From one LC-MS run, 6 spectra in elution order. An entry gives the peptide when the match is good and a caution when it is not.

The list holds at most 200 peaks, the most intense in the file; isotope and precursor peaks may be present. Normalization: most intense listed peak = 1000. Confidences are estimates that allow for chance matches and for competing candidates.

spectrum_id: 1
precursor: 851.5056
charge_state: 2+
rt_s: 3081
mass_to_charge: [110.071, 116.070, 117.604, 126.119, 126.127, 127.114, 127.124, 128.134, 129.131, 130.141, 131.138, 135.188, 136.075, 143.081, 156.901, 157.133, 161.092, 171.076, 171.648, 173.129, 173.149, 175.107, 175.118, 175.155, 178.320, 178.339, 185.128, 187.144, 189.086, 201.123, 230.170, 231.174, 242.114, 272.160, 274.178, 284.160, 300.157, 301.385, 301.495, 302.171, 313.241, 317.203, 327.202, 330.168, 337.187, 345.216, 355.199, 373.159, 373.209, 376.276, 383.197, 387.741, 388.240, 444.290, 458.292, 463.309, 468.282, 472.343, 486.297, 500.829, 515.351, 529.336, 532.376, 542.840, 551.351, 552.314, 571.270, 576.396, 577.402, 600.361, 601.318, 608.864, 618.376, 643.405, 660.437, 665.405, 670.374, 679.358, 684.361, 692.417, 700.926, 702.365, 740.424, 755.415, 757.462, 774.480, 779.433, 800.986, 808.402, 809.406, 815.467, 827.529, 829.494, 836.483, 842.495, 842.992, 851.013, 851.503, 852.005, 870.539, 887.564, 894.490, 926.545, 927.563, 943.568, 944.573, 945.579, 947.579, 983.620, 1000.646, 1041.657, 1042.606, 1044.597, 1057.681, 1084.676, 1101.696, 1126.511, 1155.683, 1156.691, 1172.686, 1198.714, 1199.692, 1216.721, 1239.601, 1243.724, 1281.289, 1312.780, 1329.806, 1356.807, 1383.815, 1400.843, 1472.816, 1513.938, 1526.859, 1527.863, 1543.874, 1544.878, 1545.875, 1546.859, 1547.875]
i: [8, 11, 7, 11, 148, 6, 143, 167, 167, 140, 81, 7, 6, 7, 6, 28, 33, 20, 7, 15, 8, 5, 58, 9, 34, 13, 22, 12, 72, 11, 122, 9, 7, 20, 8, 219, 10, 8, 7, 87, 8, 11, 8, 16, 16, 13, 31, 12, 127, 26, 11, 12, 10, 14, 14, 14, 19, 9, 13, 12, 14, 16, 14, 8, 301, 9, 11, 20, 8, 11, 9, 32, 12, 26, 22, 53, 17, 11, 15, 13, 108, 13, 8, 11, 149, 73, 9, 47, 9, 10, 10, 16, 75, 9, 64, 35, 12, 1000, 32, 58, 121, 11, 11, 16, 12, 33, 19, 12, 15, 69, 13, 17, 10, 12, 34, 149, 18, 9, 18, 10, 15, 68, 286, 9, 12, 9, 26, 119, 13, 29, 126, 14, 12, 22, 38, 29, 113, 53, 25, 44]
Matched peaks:
175.118,y(1)+
532.376,y(2)+
660.437,y(3)+
774.480,y(4)+
887.564,y(5)+
1000.646,y(6)+
500.829,y(6)++
1101.696,y(7)+
551.351,y(7)++
1216.721,y(8)+
608.864,y(8)++
1329.806,y(9)+
665.405,y(9)++
1400.843,y(10)+
700.926,y(10)++
1513.938,y(11)+
757.462,y(11)++
800.986,y(12)++
189.086,b(2)+
302.171,b(3)+
373.209,b(4)+
486.297,b(5)+
601.318,b(6)+
702.365,b(7)+
515.351,y(2)-NH3+
643.405,y(3)-NH3+
870.539,y(5)-NH3+
983.620,y(6)-NH3+
1084.676,y(7)-NH3+
542.840,y(7)-NH3++
1198.714,y(8)-H2O+
1199.692,y(8)-NH3+
1312.780,y(9)-NH3+
1383.815,y(10)-NH3+
692.417,y(10)-NH3++
171.076,b(2)-H2O+
284.160,b(3)-H2O+
355.199,b(4)-H2O+
468.282,b(5)-H2O+
684.361,b(7)-H2O+
161.092,a(2)+
274.178,a(3)+
345.216,a(4)+
842.495,prec-H2O++
851.503,prec++
157.133,internal IA-CO
173.129,internal SI-CO
185.128,internal IA
201.123,internal SI
272.160,internal SIA
300.157,internal AID
330.168,internal IDT
230.170,tag ion
126.119,reporter
126.127,reporter
127.124,reporter
128.134,reporter
129.131,reporter
130.141,reporter
131.138,reporter
231.174,tag ion isotope
842.992,prec-H2O++ isotope
852.005,prec++ isotope
Sequences that fit: {"TSIAIDTIINQK[+229.1629]R": "very strong"}
Precursor mass error: -1.2 ppm
Source protein: ATP synthase F(1) complex subunit alpha, mitochondrial (ATP5F1A, P25705)
Location: 219-231
Measured neutral mass: 1700.997 Da
Order not fixed by the main ion series: none

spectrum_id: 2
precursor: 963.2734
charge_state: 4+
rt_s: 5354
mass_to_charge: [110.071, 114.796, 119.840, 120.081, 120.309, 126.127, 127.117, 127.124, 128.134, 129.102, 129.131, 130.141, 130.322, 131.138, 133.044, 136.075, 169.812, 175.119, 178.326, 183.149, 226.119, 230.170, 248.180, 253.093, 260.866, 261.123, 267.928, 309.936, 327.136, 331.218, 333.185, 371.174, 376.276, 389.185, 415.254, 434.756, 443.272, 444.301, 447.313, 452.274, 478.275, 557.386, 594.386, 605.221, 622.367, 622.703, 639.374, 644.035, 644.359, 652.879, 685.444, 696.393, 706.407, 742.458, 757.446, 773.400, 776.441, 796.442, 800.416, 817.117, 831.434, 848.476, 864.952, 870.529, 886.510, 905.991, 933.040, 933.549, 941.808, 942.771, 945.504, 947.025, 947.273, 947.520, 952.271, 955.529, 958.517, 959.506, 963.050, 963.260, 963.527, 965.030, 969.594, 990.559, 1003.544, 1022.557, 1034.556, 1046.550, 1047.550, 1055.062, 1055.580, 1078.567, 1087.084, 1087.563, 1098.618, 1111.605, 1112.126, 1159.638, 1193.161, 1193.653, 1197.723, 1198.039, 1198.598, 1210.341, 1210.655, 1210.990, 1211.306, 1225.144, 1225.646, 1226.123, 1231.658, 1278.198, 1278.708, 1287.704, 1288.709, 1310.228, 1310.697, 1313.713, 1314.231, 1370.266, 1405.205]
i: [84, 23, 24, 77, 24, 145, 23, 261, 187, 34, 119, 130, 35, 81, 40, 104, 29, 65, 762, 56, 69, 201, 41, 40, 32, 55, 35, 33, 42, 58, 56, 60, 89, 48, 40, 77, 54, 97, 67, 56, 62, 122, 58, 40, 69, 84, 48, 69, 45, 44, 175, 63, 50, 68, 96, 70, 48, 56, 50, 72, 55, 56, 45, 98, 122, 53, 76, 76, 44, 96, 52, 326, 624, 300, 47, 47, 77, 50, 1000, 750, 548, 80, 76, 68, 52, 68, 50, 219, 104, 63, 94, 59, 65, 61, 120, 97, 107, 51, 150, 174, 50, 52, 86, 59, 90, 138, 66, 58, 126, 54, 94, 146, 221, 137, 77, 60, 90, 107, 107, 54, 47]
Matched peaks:
175.119,y(1)+
965.030,y(12)++
1022.557,y(13)++
1087.084,y(14)++
1225.144,y(16)++
817.117,y(16)+++
1310.228,y(18)++
331.218,b(1)+
444.301,b(2)+
557.386,b(3)+
685.444,b(4)+
742.458,b(5)+
886.510,b(7)+
1046.550,b(8)+
1159.638,b(9)+
1287.704,b(11)+
1055.580,b(23)+++
1225.646,b(27)+++
990.559,y(13)-CH4SO++
1078.567,y(14)-NH3++
1193.161,y(16)-CH4SO++
947.025,prec-CH4SO++++
958.517,prec-H2O++++
133.044,immonium C(cam)
136.075,immonium Y
230.170,tag ion
126.127,reporter
127.124,reporter
128.134,reporter
129.131,reporter
130.141,reporter
131.138,reporter
947.273,prec-CH4SO++++ isotope
947.520,prec-CH4SO++++ 2nd isotope
1047.550,b(8)+ isotope
1193.653,y(16)-CH4SO++ isotope
1288.709,b(11)+ isotope
Sequences that fit: {"[+229.1629]-TLLQGSGC[+57.0215]LAGIYLEDTK[+229.1629]EK[+229.1629]VSIYEAM[+15.9949]R as its M+1 isotope": "very strong"}
Source protein: Plectin (PLEC, Q15149)
Location: 3486-3513
Measured neutral mass: 3849.064 Da (M+1 peak)
Order not fixed by the main ion series: S6-G7, Y13-L14, T17-I23, Y24-M27

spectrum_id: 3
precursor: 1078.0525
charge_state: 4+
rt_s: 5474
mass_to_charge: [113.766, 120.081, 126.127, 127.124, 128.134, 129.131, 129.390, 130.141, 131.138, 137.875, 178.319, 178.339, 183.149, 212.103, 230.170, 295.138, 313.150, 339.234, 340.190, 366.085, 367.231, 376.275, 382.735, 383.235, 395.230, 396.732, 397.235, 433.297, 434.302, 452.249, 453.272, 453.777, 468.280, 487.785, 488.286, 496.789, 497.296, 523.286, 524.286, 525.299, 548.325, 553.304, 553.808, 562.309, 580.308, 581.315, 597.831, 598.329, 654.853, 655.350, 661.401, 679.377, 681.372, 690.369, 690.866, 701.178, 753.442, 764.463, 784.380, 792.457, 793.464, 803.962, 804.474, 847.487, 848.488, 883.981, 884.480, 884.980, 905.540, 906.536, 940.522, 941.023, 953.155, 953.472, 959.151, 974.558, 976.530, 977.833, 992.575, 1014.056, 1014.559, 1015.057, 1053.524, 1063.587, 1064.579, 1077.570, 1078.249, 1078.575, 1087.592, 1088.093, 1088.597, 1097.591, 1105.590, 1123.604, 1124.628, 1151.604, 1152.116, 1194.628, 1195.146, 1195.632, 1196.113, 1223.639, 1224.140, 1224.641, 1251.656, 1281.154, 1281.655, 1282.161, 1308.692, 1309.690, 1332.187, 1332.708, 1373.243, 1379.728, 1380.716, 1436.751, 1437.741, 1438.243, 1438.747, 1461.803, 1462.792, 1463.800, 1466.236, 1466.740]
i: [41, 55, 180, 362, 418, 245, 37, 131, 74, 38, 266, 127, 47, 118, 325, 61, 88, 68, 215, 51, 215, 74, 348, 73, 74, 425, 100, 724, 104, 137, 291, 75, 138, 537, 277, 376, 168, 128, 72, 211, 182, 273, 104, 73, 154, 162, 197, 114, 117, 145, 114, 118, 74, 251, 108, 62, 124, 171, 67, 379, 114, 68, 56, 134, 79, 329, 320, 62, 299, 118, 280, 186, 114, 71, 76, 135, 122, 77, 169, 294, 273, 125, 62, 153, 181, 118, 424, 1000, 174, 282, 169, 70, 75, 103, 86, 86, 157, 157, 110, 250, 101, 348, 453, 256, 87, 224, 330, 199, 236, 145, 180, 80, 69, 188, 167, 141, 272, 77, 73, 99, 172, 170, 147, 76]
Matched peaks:
376.275,y(1)+
433.297,y(2)+
548.325,y(3)+
661.401,y(4)+
847.487,y(5)+
976.530,y(6)+
753.442,y(9)++
803.962,y(10)++
883.981,y(11)++
940.522,y(12)++
1014.056,y(13)++
1087.592,y(14)++
1195.146,y(16)++
1223.639,y(17)++
1281.154,y(18)++
367.231,b(1)+
468.280,b(2)+
525.299,b(3)+
679.377,b(5)+
340.190,b(5)++
792.457,b(6)+
396.732,b(6)++
905.540,b(7)+
453.272,b(7)++
992.575,b(8)+
496.789,b(8)++
1123.604,b(9)+
562.309,b(9)++
597.831,b(10)++
1308.692,b(11)+
654.853,b(11)++
1379.728,b(12)+
690.369,b(12)++
1436.751,b(13)+
974.558,b(8)-H2O+
487.785,b(8)-H2O++
1105.590,b(9)-H2O+
553.304,b(9)-H2O++
681.372,b(12)-H2O++
339.234,a(1)+
764.463,a(6)+
212.103,internal PN
295.138,internal PNT-H2O
313.150,internal PNT
120.081,immonium F
230.170,tag ion
126.127,reporter
127.124,reporter
128.134,reporter
129.131,reporter
130.141,reporter
131.138,reporter
397.235,b(6)++ isotope
434.302,y(2)+ isotope
453.777,b(7)++ isotope
488.286,b(8)-H2O++ isotope
497.296,b(8)++ isotope
553.808,b(9)-H2O++ isotope
598.329,b(10)++ isotope
655.350,b(11)++ isotope
690.866,b(12)++ isotope
793.464,b(6)+ isotope
848.488,y(5)+ isotope
884.480,y(11)++ isotope
884.980,y(11)++ 2nd isotope
906.536,b(7)+ isotope
941.023,y(12)++ isotope
1014.559,y(13)++ isotope
1015.057,y(13)++ 2nd isotope
1088.093,y(14)++ isotope
1088.597,y(14)++ 2nd isotope
1224.140,y(17)++ isotope
1224.641,y(17)++ 2nd isotope
1281.655,y(18)++ isotope
1282.161,y(18)++ 2nd isotope
1309.690,b(11)+ isotope
Sequences that fit: {"[+229.1629]-HTGPGILSMANAGPNTN[+0.9840]GSQFFIC[+57.0215]TAK[+229.1629]TEWLDGK[+229.1629]": "strong"}
Precursor mass error: -2.5 ppm
Source protein: Peptidyl-prolyl cis-trans isomerase A (PPIA, P62937)
Location: 92-125
Measured neutral mass: 4308.181 Da
Order not fixed by the main ion series: P4-G5, P14-T16, S19-Q20, A26-T28

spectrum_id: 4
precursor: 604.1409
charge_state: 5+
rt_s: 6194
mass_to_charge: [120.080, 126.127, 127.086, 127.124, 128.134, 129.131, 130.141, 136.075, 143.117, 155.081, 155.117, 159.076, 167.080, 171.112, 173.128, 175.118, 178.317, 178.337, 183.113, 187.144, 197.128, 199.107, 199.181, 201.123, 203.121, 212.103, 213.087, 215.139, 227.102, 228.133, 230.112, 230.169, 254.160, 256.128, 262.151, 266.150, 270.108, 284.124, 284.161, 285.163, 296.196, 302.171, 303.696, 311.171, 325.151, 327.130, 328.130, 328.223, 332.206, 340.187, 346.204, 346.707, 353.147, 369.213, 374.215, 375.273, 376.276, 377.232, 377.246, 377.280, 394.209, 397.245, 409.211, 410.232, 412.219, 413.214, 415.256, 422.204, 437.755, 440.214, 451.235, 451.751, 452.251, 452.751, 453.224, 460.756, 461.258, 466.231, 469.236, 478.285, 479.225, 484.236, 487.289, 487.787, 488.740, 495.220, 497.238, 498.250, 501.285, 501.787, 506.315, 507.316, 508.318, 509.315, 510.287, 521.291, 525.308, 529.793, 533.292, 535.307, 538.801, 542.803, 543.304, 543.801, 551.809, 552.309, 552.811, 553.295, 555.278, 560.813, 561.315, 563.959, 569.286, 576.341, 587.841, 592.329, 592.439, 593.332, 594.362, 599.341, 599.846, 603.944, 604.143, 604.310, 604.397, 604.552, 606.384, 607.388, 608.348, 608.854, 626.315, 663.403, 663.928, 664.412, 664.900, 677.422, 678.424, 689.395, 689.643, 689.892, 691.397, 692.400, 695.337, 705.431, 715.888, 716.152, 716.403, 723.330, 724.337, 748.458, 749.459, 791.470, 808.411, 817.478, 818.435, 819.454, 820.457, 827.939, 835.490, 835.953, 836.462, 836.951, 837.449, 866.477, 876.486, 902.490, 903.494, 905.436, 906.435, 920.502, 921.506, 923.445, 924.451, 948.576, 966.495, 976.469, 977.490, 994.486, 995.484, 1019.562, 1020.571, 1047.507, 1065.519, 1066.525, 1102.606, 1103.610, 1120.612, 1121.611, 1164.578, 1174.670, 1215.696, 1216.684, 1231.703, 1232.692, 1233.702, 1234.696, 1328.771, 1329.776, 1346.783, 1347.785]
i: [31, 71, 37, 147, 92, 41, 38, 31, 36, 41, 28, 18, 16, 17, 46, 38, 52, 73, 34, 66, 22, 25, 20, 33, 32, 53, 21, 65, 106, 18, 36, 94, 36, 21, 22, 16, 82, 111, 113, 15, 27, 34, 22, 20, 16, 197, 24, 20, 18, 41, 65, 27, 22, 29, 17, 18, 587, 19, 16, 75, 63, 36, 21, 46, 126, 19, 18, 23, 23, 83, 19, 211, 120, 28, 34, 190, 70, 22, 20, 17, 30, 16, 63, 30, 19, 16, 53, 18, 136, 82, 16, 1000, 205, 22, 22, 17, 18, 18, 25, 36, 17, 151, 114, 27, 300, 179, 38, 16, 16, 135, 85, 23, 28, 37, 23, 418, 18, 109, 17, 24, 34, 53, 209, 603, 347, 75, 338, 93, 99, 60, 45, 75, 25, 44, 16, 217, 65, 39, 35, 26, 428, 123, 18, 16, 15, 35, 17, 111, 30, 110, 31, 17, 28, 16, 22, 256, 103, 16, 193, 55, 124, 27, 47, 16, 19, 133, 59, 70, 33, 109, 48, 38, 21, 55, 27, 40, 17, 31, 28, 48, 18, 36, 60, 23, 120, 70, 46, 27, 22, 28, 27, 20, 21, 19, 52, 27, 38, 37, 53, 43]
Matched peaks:
376.276,y(1)+
507.316,y(2)+
254.160,y(2)++
606.384,y(3)+
303.696,y(3)++
677.422,y(4)+
748.458,y(5)+
835.490,y(6)+
948.576,y(7)+
1174.670,y(9)+
587.841,y(9)++
835.953,y(15)++
478.285,b(2)+
535.307,b(3)+
592.329,b(4)+
691.397,b(5)+
819.454,b(6)+
920.502,b(7)+
1019.562,b(8)+
1120.612,b(9)+
1233.702,b(10)+
1346.783,b(11)+
817.478,y(6)-H2O+
902.490,b(7)-H2O+
1102.606,b(9)-H2O+
1215.696,b(10)-H2O+
1216.684,b(10)-NH3+
1328.771,b(11)-H2O+
663.403,a(5)+
604.143,prec^5
127.086,internal PG-CO
143.117,internal GI-CO
155.081,internal PG
159.076,internal TG
171.112,internal GI
173.128,internal TV-CO
183.113,internal TV-H2O
187.144,internal TL-CO
197.128,internal TL-H2O
199.107,internal PE-CO
201.123,internal TV
212.103,internal QT-H2O
215.139,internal TL
227.102,internal PE
228.133,internal VQ
230.112,internal QT
270.108,internal PGD
284.124,internal GPE
284.161,internal TVT-H2O
302.171,internal TVT
327.130,internal PGDG
328.223,internal TLI
340.187,internal PEI
415.256,internal TVTL
440.214,internal PGDGI
497.238,internal PGDGIG
120.080,immonium F
230.169,tag ion
126.127,reporter
127.124,reporter
128.134,reporter
129.131,reporter
130.141,reporter
285.163,internal TVT-H2O isotope
328.130,internal PGDG isotope
377.280,y(1)+ isotope
508.318,y(2)+ isotope
593.332,b(4)+ isotope
607.388,y(3)+ isotope
664.412,a(5)+ isotope
678.424,y(4)+ isotope
692.400,b(5)+ isotope
749.459,y(5)+ isotope
820.457,b(6)+ isotope
903.494,b(7)-H2O+ isotope
921.506,b(7)+ isotope
1020.571,b(8)+ isotope
1103.610,b(9)-H2O+ isotope
1121.611,b(9)+ isotope
1234.696,b(10)+ isotope
1329.776,b(11)-H2O+ isotope
1347.785,b(11)+ isotope
Sequences that fit: {"[+229.1629]-FTGGVQTVTLIPGDGIGPEISAAVMK[+229.1629]": "very strong"}
Precursor mass error: -1.3 ppm
Source protein: Isocitrate dehydrogenase [NAD] subunit alpha, mitochondrial (IDH3A, P50213)
Location: 27-52
Measured neutral mass: 3015.668 Da
Termini: one end was not made by the enzyme
Order not fixed by the main ion series: F1-T2, P12-G17, P18-E19

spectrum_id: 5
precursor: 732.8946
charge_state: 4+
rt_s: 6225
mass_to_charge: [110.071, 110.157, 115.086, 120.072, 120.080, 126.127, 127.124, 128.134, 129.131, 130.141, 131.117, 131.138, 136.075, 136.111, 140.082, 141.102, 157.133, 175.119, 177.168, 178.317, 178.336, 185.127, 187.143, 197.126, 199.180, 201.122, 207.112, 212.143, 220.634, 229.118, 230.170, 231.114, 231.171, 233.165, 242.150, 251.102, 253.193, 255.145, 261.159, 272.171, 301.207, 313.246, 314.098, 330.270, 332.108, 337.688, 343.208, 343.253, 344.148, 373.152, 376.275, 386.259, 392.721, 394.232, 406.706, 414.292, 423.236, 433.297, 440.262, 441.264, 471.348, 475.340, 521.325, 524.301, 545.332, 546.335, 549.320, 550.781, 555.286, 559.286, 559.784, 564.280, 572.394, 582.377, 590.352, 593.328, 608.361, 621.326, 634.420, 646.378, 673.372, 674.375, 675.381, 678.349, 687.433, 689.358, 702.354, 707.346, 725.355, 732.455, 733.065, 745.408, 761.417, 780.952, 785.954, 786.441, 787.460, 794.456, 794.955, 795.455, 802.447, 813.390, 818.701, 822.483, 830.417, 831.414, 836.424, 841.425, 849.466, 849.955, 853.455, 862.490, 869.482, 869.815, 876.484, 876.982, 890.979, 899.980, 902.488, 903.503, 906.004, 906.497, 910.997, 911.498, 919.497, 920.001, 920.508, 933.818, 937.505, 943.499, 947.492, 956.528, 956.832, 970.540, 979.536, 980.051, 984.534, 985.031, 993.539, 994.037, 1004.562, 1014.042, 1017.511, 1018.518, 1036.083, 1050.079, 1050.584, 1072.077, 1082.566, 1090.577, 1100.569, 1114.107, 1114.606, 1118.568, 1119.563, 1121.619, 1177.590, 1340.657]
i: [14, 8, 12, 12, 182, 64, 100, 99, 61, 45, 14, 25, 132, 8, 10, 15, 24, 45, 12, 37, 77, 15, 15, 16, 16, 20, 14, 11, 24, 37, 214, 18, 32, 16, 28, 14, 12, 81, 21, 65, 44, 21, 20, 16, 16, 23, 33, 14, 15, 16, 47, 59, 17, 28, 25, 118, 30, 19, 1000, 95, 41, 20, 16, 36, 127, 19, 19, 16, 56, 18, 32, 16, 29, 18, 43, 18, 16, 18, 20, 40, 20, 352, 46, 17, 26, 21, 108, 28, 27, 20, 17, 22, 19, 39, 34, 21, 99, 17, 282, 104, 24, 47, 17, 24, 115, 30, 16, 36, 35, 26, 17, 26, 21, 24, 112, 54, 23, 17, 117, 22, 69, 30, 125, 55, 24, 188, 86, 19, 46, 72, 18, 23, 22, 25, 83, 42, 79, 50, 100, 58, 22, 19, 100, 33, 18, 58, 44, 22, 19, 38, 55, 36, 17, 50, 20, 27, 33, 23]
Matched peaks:
175.119,y(1)+
272.171,y(2)+
343.208,y(3)+
440.262,y(4)+
220.634,y(4)++
555.286,y(5)+
702.354,y(6)+
830.417,y(7)+
943.499,y(8)+
1090.577,y(9)+
1177.590,y(10)+
1340.657,y(11)+
849.466,y(12)++
906.004,y(13)++
956.528,y(14)++
1014.042,y(15)++
301.207,b(1)+
414.292,b(2)+
545.332,b(3)+
674.375,b(4)+
787.460,b(5)+
902.488,b(6)+
1017.511,b(7)+
1118.568,b(8)+
794.955,b(10)++
876.484,b(11)++
920.001,b(12)++
993.539,b(13)++
1050.079,b(14)++
1114.107,b(15)++
255.145,y(2)-NH3+
423.236,y(4)-NH3+
813.390,y(7)-NH3+
406.706,y(7)-H2O++
785.954,b(10)-H2O++
786.441,b(10)-NH3++
910.997,b(12)-H2O++
984.534,b(13)-H2O++
646.378,a(4)+
201.122,internal LD-CO
229.118,internal LD
233.165,internal FL-CO
242.150,internal LQ
251.102,internal YS
261.159,internal FL
314.098,internal DDT-H2O
332.108,internal DDT
344.148,internal LDD
471.348,internal LK[+229.1629]
521.325,internal K[+229.1629]Y
572.394,internal TLK[+229.1629]
590.352,internal K[+229.1629]YS-H2O
608.361,internal K[+229.1629]YS
120.080,immonium F
136.075,immonium Y
230.170,tag ion
126.127,reporter
127.124,reporter
128.134,reporter
129.131,reporter
130.141,reporter
131.138,reporter
231.171,tag ion isotope
441.264,y(4)+ isotope
546.335,b(3)+ isotope
675.381,b(4)+ isotope
795.455,b(10)++ isotope
831.414,y(7)+ isotope
876.982,b(11)++ isotope
906.497,y(13)++ isotope
911.498,b(12)-H2O++ isotope
920.508,b(12)++ isotope
985.031,b(13)-H2O++ isotope
994.037,b(13)++ isotope
1018.518,b(7)+ isotope
1050.584,b(14)++ isotope
1114.606,b(15)++ isotope
1119.563,b(8)+ isotope
Sequences that fit: {"[+229.1629]-AIMELDDTLK[+229.1629]YSFLQFDPAPR": "very strong"}
Precursor mass error: -0.5 ppm
Measured neutral mass: 2927.549 Da
Termini: one end was not made by the enzyme
Order not fixed by the main ion series: none

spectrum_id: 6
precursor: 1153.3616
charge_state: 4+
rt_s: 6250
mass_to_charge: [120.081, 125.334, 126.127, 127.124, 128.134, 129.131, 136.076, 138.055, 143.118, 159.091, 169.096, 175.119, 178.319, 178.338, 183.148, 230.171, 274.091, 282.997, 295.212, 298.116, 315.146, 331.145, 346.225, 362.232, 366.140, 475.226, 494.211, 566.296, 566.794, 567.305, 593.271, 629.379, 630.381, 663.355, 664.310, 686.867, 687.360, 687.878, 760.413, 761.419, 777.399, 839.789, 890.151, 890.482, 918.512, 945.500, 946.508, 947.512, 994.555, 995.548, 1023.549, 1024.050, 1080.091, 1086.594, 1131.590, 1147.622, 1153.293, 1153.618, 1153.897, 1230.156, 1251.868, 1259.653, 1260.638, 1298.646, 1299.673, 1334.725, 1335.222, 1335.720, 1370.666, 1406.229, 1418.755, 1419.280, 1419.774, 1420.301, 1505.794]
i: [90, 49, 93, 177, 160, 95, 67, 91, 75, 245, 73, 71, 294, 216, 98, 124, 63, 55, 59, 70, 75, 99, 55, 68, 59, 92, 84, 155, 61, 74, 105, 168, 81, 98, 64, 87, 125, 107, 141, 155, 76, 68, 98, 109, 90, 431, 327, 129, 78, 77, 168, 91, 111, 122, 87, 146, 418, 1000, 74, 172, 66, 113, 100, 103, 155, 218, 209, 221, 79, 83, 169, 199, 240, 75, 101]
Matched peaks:
175.119,y(1)+
663.355,y(5)+
777.399,y(6)+
1023.549,y(16)++
1080.091,y(17)++
1334.725,y(23)++
890.151,y(23)+++
1418.755,y(25)++
629.379,b(5)+
760.413,b(6)+
945.500,b(8)+
1131.590,b(9)+
1259.653,b(10)+
120.081,immonium F
159.091,immonium W
230.171,tag ion
126.127,reporter
127.124,reporter
128.134,reporter
129.131,reporter
630.381,b(5)+ isotope
761.419,b(6)+ isotope
890.482,y(23)+++ isotope
946.508,b(8)+ isotope
947.512,b(8)+ 2nd isotope
1024.050,y(16)++ isotope
1335.222,y(23)++ isotope
1335.720,y(23)++ 2nd isotope
Sequences that fit: {"[+229.1629]-SALGAMGQWQLEVGDPAPLGAGNLGPELIK[+229.1629]ESN[+0.9840]ANPIFMR as its M+2 isotope": "weak", "[+229.1629]-SALGAMGQWQLEVGDPAPLGAGNLGPELIK[+229.1629]ESNANPIFMR as its M+3 isotope": "very weak", "[+229.1629]-SALGAMGQWQLEVGDPAPLGAGNLGPELIK[+229.1629]ESNAN[+0.9840]PIFMR as its M+2 isotope": "very weak"}
Source protein: Protein DPCD (DPCD, Q9BVM2)
Location: 56-95
Measured neutral mass: 4609.417 Da (M+2 peak)

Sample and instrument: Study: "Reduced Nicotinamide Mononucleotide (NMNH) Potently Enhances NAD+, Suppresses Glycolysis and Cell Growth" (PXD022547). Organism: Homo sapiens. Sample details: material: cultured cells. The digest was prepared with trypsin. Spectra were acquired by HCD fragmentation; the instrument was Orbitrap Fusion Lumos.